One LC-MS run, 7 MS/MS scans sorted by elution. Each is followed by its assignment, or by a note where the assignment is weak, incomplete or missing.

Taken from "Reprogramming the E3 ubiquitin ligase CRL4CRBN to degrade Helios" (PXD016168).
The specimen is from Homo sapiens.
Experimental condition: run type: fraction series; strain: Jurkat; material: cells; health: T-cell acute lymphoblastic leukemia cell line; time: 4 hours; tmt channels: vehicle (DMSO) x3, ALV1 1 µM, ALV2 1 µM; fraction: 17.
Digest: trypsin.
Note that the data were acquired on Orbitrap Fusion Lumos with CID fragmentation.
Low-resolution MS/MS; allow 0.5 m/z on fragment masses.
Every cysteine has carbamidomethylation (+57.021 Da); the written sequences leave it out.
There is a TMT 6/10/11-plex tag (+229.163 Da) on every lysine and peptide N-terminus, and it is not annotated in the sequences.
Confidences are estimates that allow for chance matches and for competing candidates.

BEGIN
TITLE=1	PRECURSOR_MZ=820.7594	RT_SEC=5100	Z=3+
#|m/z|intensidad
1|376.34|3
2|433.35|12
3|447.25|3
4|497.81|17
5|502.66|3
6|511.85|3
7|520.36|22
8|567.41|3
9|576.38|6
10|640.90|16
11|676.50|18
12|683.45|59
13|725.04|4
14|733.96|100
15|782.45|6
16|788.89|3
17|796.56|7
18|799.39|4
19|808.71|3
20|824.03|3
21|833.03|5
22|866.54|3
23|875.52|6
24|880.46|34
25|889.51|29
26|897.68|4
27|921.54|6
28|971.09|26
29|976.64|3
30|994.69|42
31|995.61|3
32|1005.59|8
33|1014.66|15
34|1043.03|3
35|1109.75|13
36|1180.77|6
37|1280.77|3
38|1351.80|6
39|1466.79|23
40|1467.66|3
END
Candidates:
1. THSVN[-17.0265]GITEEADPTIYSGK (leaning, 65%)
Identified fragments:
376.34,y1
433.35,y2
497.81,y7^2
511.85,b8^2
520.36,y3
567.41,b9-H2O^2
576.38,b9^2
640.90,b10^2
676.50,b11^2
683.45,y4
725.04,b12-H2O^2
733.96,b12^2
782.45,b13^2
796.56,y5
824.03,b14-H2O^2
833.03,b14^2
880.46,b15-H2O^2
889.51,b15^2
897.68,y6
921.54,b7
971.09,b16^2
976.64,y7-H2O
994.69,y7
995.61,y7 isotope
1005.59,b8-NH3 or b17-H2O^2
1014.66,b17^2
1043.03,b18^2
1109.75,y8
1180.77,y9
1280.77,b10
1351.80,b11
1466.79,b12
1467.66,b12 isotope

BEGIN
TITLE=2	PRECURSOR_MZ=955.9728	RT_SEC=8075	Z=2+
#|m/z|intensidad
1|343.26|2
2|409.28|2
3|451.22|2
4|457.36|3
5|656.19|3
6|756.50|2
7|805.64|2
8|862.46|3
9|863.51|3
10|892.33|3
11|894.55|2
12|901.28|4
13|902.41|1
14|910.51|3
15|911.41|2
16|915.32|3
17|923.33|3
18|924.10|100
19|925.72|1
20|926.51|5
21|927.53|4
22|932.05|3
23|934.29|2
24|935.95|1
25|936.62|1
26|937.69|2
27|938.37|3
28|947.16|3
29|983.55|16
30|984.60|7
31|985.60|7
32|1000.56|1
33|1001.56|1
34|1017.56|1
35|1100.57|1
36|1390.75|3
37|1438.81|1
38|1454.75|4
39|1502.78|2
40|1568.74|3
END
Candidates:
1. LNPMAIDSPAM[+15.9949]DFSR at M+1 (tentative, 55%)
2. LNPM[+15.9949]AIDSPAMDFSR at M+1 (doubtful, 10%)
Localization is not certain.
Identified fragments (best match):
343.26,b1
409.28,y3
457.36,b2
756.50,b5
926.51,y8

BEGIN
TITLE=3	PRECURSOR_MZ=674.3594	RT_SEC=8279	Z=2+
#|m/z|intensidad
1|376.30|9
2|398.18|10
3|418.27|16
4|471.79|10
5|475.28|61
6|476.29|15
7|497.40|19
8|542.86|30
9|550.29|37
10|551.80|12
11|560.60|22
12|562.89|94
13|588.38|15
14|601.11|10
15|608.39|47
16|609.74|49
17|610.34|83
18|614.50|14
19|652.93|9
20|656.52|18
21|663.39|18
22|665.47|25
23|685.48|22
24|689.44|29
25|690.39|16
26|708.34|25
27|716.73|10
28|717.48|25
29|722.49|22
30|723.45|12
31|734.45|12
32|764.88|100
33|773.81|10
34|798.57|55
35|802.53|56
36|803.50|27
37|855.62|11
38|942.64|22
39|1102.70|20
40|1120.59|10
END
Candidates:
1. AALEALGSCLN (confident, 99%)
Identified fragments:
475.28,y4-H2O
550.29,y5
614.50,b4
663.39,y6
665.47,p-H2O^2
685.48,b5
734.45,y7
798.57,b6
855.62,b7
942.64,b8
1102.70,b9

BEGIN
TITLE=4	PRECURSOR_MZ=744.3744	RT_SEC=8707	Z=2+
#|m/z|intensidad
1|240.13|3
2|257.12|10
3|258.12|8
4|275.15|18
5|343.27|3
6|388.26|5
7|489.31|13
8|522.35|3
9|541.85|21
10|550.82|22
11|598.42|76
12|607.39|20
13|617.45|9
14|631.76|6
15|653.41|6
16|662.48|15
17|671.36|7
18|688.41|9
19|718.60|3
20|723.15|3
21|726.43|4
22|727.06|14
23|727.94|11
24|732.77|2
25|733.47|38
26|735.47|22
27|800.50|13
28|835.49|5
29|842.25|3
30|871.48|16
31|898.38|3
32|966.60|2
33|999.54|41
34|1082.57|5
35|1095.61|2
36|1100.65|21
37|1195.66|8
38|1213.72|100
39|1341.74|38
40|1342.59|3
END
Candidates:
1. YEMFAQTLQQ (confident, 99%)
Identified fragments:
257.12,y2-H2O
275.15,y2
388.26,y3
489.31,y4
522.35,b2
617.45,y5
653.41,b3
671.36,y6-NH3
688.41,y6
735.47,p-H2O^2
800.50,b4
835.49,y7
871.48,b5
966.60,y8
999.54,b6
1082.57,b7-H2O
1095.61,y9
1100.65,b7
1195.66,b8-H2O
1213.72,b8
1341.74,b9
1342.59,b9 isotope

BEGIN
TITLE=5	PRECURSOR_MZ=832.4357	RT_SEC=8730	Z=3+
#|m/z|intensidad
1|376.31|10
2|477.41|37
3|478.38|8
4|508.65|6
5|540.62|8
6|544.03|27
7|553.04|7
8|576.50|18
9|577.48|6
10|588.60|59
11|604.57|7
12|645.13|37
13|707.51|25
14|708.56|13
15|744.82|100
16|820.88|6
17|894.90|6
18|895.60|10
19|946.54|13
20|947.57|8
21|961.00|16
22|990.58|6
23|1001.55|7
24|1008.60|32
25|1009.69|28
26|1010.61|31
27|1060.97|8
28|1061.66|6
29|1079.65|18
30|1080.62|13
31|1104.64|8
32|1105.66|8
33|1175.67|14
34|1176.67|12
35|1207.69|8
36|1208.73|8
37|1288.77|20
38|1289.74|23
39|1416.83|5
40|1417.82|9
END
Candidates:
1. CLSENISAAIQAN[+0.9840]GEMVTK (fairly confident, 95%)
Identified fragments:
376.31,y1
477.41,y2
478.38,y2 isotope
540.62,y8^2
553.04,b8^2
576.50,y3
577.48,y3 isotope
588.60,b9^2
604.57,y9^2
645.13,b10^2
707.51,y4
708.56,y4 isotope
744.82,b12^2
894.90,b15^2
946.54,b6
947.57,b6 isotope
990.58,y7-H2O
1008.60,y7
1060.97,b18^2
1061.66,y8-H2O
1079.65,y8
1080.62,y8 isotope
1104.64,b8
1175.67,b9
1176.67,b9 isotope
1207.69,y9
1208.73,y9 isotope
1288.77,b10
1416.83,b11

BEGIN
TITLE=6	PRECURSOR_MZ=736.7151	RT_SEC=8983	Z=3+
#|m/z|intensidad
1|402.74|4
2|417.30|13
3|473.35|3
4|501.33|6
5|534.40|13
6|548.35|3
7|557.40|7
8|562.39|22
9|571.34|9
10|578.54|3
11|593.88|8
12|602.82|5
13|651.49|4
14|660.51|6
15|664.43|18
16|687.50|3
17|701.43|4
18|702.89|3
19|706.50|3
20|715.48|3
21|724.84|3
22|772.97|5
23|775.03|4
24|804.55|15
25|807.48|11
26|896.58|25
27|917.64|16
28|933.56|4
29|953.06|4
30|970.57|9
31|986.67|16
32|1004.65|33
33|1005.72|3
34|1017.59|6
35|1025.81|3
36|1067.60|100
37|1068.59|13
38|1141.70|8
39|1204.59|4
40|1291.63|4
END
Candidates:
1. ISAYS[-18.0106]ALSHPYFQDLER (fairly confident, 90%)
Identified fragments:
417.30,y3
473.35,a3
501.33,b3
534.40,y8^2
562.39,b9-H2O^2
571.34,b9^2
593.88,y9-H2O^2 or y15^3
602.82,y9^2
660.51,y5
664.43,b4
701.43,b11^2
702.89,y11^2
715.48,b5-H2O
772.97,y13^2
775.03,b12^2
804.55,b6
807.48,y6
896.58,b14^2
917.64,b7
933.56,y16^2
953.06,b15^2
970.57,y7
986.67,b8-H2O
1004.65,b8
1005.72,b8 isotope
1017.59,b16^2
1067.60,y8
1068.59,y8 isotope
1141.70,b9
1204.59,y9
1291.63,y10

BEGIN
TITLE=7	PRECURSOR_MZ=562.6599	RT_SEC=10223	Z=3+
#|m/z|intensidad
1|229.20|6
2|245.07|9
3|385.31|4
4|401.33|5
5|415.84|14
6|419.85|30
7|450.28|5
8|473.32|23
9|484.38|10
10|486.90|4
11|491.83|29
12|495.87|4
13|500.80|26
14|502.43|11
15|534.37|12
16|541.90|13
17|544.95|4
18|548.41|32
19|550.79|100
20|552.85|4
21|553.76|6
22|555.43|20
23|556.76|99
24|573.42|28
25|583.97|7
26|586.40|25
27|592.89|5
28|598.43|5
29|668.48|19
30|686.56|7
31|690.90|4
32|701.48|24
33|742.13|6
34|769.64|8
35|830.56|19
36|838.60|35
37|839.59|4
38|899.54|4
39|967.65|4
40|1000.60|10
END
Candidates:
1. SGVLDES[-18.0106]TIATILR (tentative, 55%)
2. SGVLDEST[-18.0106]IATILR (doubtful, 35%)
Localization is not certain.
Identified fragments (best match):
385.31,y7-H2O^2
401.33,y3
415.84,b6^2
419.85,y8-H2O^2
450.28,b7^2
473.32,b3
484.38,y4-H2O or y9-H2O^2
491.83,b8-H2O^2
500.80,b8^2
502.43,y4
541.90,y10-H2O^2
548.41,b9-H2O^2
550.79,y10^2
555.43,y5-H2O
556.76,p-H2O^3
573.42,y5
583.97,b10-H2O^2
586.40,b4
592.89,b10^2
598.43,y11-H2O^2
668.48,y6-H2O
686.56,y6
690.90,b12-H2O^2
701.48,b5
769.64,y7-H2O
830.56,b6
899.54,b7
967.65,y9-H2O
1000.60,b8